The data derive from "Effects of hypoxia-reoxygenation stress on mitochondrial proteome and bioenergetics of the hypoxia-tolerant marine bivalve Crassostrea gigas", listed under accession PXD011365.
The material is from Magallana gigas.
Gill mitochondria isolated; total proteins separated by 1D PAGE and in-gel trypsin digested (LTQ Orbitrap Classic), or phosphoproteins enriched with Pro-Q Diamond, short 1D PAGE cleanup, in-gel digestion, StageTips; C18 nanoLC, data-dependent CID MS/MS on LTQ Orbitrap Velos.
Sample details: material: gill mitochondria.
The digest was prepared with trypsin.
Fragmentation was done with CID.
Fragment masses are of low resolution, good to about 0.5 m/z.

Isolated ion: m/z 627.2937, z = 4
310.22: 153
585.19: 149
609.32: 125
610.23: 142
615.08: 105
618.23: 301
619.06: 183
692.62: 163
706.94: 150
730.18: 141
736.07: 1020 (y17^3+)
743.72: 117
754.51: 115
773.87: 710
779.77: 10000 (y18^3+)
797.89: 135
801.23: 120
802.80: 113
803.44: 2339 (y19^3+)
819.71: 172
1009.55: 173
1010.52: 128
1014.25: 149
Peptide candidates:
- VAMSKFDQDTFIDYDKYEYK (confidence 0.90)
Modified residues: none; Precursor mass error: +1.9 ppm; Share of listed intensity explained: 79%; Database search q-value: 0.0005; Observed mass: 2505.146 Da; Order not shown by the fragments: S4-K20